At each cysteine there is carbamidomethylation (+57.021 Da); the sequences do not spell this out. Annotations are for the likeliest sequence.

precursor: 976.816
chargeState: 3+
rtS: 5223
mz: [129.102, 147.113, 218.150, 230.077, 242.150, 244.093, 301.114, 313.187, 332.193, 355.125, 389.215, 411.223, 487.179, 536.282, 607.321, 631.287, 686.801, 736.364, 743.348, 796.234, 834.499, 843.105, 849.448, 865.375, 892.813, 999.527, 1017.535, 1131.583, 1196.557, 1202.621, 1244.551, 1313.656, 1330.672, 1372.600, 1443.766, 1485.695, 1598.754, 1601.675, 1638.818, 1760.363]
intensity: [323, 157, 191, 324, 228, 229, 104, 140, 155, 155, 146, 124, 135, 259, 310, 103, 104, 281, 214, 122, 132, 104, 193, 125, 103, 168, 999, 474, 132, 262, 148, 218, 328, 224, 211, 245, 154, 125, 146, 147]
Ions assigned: y1 147.113, y2 218.150, y3 332.193, y4 389.215, y5 536.282, y6 607.321, y7 736.364, y8 849.448, y10 1017.535, y11 1131.583, y12 1202.621, y13 1330.672, y14 1443.766, b2 230.077, b3 301.114, b5 487.179, b12 1244.551, b13 1372.600, b13++ 686.801, b14 1485.695, b14++ 743.348, b15 1598.754, y1-H2O 129.102, y10-H2O 999.527, y13-NH3 1313.656, int QI 242.150, int DQ 244.093, int IQA 313.187, int PALE 411.223
Best candidate: DNAN[Deamidated]ANKGTLEDQIIQANPALEAFGNAK - probable / DNANAN[Deamidated]KGTLEDQIIQANPALEAFGNAK - unlikely
The site of the modification is ambiguous.
Mods: deamidation on N4
Theoretical neutral mass: 2927.4261 Da
Backbone bonds with an ion: 18 of 27
From protein: Myosin-6 (MYH6, P13533)
Protein positions: 208-235
Species: Homo sapiens
Observed mass: 2927.426 Da
Residues the ladder does not order: D1-N2, N4-A5, N6-D12, P19-A20

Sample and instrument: The sample was obtained from Homo sapiens. The proteins underwent trypsin digestion. Acquired with HCD fragmentation.